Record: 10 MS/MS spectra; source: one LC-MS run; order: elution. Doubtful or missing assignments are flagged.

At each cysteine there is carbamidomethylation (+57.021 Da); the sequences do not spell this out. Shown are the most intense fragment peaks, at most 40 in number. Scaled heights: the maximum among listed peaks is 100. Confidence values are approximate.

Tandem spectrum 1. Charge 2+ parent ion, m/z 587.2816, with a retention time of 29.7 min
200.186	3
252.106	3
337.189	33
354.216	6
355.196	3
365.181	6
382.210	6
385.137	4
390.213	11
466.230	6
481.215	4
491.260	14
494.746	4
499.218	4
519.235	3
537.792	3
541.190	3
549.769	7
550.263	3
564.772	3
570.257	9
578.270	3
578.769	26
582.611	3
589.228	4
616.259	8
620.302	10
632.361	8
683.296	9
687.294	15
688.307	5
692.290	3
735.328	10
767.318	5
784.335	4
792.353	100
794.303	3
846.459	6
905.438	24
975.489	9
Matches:
1. GQT(-h2o)IGDETWGK, probability 85%
2. another sequence or form, probability 15%
Precursor error: +2.1 ppm
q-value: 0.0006
Assigned peaks: b4-17 (365.181), b4 (382.210), y3 (390.213), y4 (491.260), y9^2+ (494.746), y10-18^2+ (549.769), y10-17^2+ (550.263), precursor-18^2+ (578.270), precursor-17^2+ (578.769), y5 (620.302), b7 (683.296), y6 (735.328), b8-17 (767.318), b8 (784.335), y7 (792.353), y8 (905.438)

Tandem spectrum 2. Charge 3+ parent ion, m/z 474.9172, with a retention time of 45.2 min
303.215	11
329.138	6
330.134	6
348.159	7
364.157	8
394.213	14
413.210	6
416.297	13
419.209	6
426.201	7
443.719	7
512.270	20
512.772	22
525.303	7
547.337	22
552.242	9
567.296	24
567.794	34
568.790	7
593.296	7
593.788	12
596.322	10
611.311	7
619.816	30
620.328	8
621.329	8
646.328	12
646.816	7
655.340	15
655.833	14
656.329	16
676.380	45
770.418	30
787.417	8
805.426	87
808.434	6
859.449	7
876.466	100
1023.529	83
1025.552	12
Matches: not identified

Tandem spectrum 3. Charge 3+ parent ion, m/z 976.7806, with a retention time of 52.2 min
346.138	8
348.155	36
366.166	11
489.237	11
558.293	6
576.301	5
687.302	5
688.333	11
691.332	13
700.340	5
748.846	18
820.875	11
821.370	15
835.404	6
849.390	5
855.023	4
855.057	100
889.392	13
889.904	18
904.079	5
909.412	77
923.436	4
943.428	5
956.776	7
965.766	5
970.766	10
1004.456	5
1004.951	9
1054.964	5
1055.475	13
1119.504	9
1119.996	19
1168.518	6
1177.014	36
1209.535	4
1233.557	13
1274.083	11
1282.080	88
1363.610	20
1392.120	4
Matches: not identified

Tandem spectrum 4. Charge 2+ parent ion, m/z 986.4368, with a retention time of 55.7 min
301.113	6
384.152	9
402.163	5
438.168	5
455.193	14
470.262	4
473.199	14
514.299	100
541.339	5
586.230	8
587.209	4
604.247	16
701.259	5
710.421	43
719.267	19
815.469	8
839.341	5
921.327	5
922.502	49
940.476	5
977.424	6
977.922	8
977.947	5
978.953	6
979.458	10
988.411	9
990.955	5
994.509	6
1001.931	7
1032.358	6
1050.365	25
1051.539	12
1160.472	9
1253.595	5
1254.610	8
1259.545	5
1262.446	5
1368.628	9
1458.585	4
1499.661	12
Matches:
1. N(deam)GQTAMDSDEPDPVPEIR, probability 95%
Precursor error: +3.2 ppm
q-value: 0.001
Assigned peaks: b3 (301.113), b4-18 (384.152), b4 (402.163), b5-18 (455.193), b5 (473.199), y4 (514.299), b6-18 (586.230), b6-17 (587.209), b6 (604.247), b7-18 (701.259), y6 (710.421), b7 (719.267), b9 (921.327), y8 (922.502), precursor-18^2+ (977.424), precursor-17^2+ (977.922), b10-18 (1032.358), b10 (1050.365), y9 (1051.539), y11 (1253.595), b12 (1262.446), y12 (1368.628), b14 (1458.585), y13 (1499.661)

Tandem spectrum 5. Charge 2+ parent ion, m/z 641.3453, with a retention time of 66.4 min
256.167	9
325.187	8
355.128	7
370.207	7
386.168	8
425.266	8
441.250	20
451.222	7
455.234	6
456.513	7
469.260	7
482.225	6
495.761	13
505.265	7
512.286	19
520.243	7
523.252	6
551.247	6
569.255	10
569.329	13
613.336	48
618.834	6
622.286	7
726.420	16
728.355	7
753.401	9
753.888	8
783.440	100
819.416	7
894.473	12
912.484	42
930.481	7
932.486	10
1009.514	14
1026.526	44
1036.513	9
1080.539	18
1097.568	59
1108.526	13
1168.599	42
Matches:
1. IAANEGLTAFFK, probability 75%
2. another sequence or form, probability 25%
Assigned peaks: b3 (256.167), b4 (370.207), AANE internal (386.168), y3 (441.250), b5-17 (482.225), y4 (512.286), y5 (613.336), y6 (726.420), y7 (783.440), y8-18 (894.473), y8 (912.484), y9 (1026.526), y10-17 (1080.539), y10 (1097.568), y11 (1168.599)

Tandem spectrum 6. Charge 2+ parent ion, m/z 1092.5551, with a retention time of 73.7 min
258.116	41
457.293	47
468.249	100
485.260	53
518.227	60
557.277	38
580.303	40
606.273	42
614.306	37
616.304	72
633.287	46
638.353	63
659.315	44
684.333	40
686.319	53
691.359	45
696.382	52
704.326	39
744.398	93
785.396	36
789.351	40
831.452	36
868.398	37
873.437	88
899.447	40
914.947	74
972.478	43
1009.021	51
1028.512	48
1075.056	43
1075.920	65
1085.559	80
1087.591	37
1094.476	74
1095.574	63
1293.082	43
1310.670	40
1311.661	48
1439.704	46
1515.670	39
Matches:
1. LLEEMKEPELEFGGIYTGK isolated at M+1, probability 75%
2. another sequence or form, probability 25%
Assigned peaks: y4 (468.249), b4 (485.260), EEMK internal (518.227), b5 (616.304), y6 (638.353), b6 (744.398), b7 (873.437), y12 (1310.670), y13 (1439.704)

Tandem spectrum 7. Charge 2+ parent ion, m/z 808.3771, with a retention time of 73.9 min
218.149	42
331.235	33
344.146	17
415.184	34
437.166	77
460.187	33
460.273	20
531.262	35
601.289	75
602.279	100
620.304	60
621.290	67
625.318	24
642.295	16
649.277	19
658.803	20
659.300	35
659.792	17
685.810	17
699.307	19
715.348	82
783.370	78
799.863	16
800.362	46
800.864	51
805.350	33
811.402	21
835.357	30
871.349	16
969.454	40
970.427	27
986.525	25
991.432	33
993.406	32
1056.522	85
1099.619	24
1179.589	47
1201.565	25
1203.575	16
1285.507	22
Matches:
1. ADLDPIWYCEIAK with a sodium ion in place of a proton (+21.982 Da); the site is not settled, probability 45%
2. ADIDPIWYCEIAK with a sodium ion in place of a proton (+21.982 Da) (unlocalised), probability 45%
Mass alone cannot separate the I and L versions.
Assigned peaks, assuming the first: y2 (218.149), y3 (331.235), DLD internal (344.146), b4 (415.184), y9^2+ (601.289), b6 (625.318), y5 (642.295), y10^2+ (658.803), y11^2+ (715.348), precursor-17^2+ (799.863), y6 (805.350), b7 (811.402), PIWYCE(na) internal (871.349), y7 (991.432), y9 (1201.565), b10 (1285.507)

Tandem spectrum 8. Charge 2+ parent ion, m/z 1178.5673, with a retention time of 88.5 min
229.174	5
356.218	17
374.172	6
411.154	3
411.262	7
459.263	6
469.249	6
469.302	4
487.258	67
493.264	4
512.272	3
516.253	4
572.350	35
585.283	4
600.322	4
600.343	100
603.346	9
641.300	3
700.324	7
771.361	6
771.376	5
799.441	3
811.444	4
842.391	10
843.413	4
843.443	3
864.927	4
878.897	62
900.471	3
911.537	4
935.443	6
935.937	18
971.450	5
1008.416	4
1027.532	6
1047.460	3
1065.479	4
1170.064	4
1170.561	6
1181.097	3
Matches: unknown

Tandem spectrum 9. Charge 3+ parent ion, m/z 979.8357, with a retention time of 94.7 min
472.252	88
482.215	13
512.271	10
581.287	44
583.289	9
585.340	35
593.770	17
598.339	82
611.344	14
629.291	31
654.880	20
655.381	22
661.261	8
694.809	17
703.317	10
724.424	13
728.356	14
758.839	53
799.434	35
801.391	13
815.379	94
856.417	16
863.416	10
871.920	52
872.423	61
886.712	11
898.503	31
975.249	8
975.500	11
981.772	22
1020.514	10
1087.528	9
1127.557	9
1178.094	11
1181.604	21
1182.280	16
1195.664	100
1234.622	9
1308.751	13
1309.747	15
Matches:
1. HNMVVFQGGEGALQILPPLVDVIPEAR, carrying a calcium ion in place of two protons (+37.947 Da) at an undetermined site, probability 40%
2. another sequence or form, probability 60%
Assigned peaks: y4 (472.252), b4 (482.215), b5 (581.287), y5 (585.340), b6 (728.356), y7 (799.434), b7 (856.417), y8 (898.503), b19^2+ (1020.514), b21^2+ (1127.557)

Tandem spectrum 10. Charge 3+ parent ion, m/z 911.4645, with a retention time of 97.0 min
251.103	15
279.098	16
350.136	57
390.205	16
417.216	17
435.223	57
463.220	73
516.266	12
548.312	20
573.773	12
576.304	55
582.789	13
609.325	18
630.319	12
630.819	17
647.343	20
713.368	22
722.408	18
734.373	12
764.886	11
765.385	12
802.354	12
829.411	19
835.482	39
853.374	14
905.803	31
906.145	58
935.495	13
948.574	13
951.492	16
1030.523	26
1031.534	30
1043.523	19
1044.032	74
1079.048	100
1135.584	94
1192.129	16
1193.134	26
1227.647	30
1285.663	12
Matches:
1. YDAIIASEVVE(me)HINDVDSFIGNIGK, probability 15%
2. YDAIIASE(me)VVEHINDVDSFIGNIGK, probability 10%
3. another sequence or form, probability 75%
These differ only in where the modification sits.
Assigned peaks, assuming the first: a2 (251.103), b2 (279.098), b3 (350.136), a4 (435.223), b4 (463.220), a5 (548.312), b5 (576.304), y12-18^2+ (630.819), b6 (647.343), b7 (734.373), y14^2+ (764.886), y14^2+ isotope (765.385), precursor-17^3+ (905.803), precursor-17^3+ isotope (906.145), y17^2+ (935.495), y19^2+ (1043.523), y20^2+ (1079.048), y21^2+ (1135.584), y22^2+ (1192.129), y23^2+ (1227.647)

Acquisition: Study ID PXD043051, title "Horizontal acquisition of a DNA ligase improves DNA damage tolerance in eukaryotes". Taxon: Adineta vaga. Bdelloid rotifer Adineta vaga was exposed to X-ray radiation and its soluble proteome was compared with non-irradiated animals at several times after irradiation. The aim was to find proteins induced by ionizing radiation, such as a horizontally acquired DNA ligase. Recorded for this sample: material: whole animal soluble protein extract. Cleavage enzyme: trypsin. MS/MS acquired on timsTOF Pro.